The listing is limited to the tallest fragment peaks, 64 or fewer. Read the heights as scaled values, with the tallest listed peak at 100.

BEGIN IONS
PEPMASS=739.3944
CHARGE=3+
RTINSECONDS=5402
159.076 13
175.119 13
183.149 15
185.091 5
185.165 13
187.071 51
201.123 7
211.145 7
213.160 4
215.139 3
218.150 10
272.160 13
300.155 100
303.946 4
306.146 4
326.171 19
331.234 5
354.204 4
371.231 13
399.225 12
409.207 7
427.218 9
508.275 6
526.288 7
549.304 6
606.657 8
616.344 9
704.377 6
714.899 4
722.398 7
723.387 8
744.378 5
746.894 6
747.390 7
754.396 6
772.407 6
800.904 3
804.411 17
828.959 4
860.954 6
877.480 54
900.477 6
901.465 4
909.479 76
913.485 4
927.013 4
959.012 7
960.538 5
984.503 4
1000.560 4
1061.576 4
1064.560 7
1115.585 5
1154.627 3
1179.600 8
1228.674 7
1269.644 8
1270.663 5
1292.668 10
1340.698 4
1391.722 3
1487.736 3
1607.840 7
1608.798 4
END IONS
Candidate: GELVPLDTVLDMLRDAM[Oxidation]LAK, probability 75%; else GELVPLDTVLDM[Oxidation]LRDAMLAK, probability 20%
These differ only in where the modification sits.
Source protein: Adenylate kinase isoenzyme 1 (Ak1, Q9R0Y5)
Protein positions: 64-83
Taxon: Mus musculus
Ions assigned for the first candidate:
218.150 y2
331.234 y3
549.304 y5
1064.560 y9
1292.668 y11
746.894 y13(2+)
804.411 y14(2+)
860.954 y15(2+)
909.479 y16(2+)
959.012 y17(2+)
187.071 b2
300.155 b3
399.225 b4
201.123 y2-NH3
1000.560 y9-CH4SO
1115.585 y10-CH4SO
1228.674 y11-CH4SO
714.899 y13-CH4SO(2+)
772.407 y14-CH4SO(2+)
877.480 y16-CH4SO(2+)
900.477 y16-H2O(2+)
927.013 y17-CH4SO(2+)
159.076 a2
272.160 a3
371.231 a4
183.149 internal PL-CO
185.165 internal LV-CO
211.145 internal PL
213.160 internal LV
326.171 internal PLD
427.218 internal PLDT
526.288 internal PLDTV
747.390 y13(2+) M+1

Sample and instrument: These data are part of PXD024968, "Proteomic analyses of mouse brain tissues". Organism of origin: Mus musculus. Peptides were generated by digestion with trypsin. Instrument: Q Exactive HF; fragmentation: HCD.